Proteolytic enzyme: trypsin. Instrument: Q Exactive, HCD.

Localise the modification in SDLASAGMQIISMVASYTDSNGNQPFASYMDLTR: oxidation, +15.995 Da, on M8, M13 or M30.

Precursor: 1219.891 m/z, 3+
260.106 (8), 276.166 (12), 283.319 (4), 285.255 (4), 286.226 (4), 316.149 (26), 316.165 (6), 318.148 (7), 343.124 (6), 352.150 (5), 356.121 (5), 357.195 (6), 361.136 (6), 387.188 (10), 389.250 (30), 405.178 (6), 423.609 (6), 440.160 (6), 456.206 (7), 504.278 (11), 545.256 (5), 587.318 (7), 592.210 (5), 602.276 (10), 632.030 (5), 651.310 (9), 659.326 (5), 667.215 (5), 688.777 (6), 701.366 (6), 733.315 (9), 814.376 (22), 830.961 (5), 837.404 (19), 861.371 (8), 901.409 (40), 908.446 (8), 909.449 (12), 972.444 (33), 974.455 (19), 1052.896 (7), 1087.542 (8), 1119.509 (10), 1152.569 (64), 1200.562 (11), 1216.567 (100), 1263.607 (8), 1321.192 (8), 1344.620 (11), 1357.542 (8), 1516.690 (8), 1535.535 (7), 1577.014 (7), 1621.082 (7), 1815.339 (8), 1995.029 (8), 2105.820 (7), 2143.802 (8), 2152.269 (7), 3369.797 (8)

On the basis of y7 at 901.409, y8 at 972.444 and y10 at 1216.567, the site that fits is M30, not M13. The evidence from y6 at 814.376, y7 at 901.409 and y10 at 1216.567 fits M30 and not M8. The answer is M30, corresponding to SDLASAGMQIISMVASYTDSNGNQPFASYM(+15.99)DLTR.

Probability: 99%
Identified fragments: 1216.567 (y10); 1152.569 (y10-CH4SO); 901.409 (y7); 972.444 (y8); 389.250 (y3); 316.149 (b3); 814.376 (y6); 974.455 (b10); 837.404 (y7-CH4SO); 276.166 (y2); 504.278 (y4); 1344.620 (y11); 387.188 (b4); 1119.509 (y9); 602.276 (b7); 733.315 (b8); 651.310 (y5); 861.371 (b9); 260.106 (int. MQ); 1087.542 (b11); 908.446 (y8-CH4SO); 587.318 (y5-CH4SO); 456.206 (b5-H2O); 318.148 (int. SMV); 316.165 (int. PFA); 352.150 (int. SYT); 545.256 (b6)